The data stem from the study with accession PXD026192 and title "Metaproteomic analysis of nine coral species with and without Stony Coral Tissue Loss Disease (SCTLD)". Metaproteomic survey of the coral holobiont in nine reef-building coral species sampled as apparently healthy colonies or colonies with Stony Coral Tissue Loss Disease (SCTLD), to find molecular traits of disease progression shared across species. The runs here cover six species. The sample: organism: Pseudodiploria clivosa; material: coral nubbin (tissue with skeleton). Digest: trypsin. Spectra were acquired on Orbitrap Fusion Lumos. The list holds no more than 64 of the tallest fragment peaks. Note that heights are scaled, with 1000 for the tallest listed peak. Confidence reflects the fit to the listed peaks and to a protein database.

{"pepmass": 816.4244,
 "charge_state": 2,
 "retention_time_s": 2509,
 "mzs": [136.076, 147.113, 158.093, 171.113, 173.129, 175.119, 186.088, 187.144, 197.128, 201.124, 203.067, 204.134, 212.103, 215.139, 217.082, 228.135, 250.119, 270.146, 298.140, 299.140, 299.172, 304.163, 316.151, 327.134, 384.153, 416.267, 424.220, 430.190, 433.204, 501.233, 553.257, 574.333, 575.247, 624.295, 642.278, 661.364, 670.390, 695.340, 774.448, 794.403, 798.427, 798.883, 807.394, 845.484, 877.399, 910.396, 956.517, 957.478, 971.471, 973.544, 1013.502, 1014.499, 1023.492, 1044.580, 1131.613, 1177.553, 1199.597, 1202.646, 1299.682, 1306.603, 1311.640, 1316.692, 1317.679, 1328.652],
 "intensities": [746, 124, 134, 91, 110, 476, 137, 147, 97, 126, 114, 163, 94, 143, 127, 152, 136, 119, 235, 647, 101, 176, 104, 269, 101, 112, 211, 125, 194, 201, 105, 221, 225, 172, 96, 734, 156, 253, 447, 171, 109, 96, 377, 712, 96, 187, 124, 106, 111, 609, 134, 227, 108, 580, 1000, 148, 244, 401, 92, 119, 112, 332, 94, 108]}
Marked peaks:
175.119	y1 +R
416.267	y4 +GAL
574.333	y6 +GT
661.364	y7 +S
774.448	y8 +I
845.484	y9 +A
973.544	y10 +Q
1044.580	y11 +A
1131.613	y12 +S
1202.646	y13 +A
1316.692	y14 +N
203.067	b2 +N[+0.9840]S
316.151	b3 +L
430.190	b4 +N
501.233	b5 +A
158.093	y1-NH3
956.517	y10-NH3
298.140	b3-H2O
642.278	b7-NH3
173.129	SL-CO internal
186.088	NA internal
201.124	SL internal
228.135	LN internal
299.172	LNA internal
Sequence: N[+0.9840]SLNASAQAISGTGALR
Conf.: confident, 98%
Modified residues: deamidation on N1; Formula: C66H114N22O26; Theoretical neutral mass: 1630.8275 Da; Error: +4.2 ppm; Explained intensity: 51%; Neutral mass: 1630.834 Da; Residues whose order the peaks leave open: N1-S2, G12-T13, G14-L16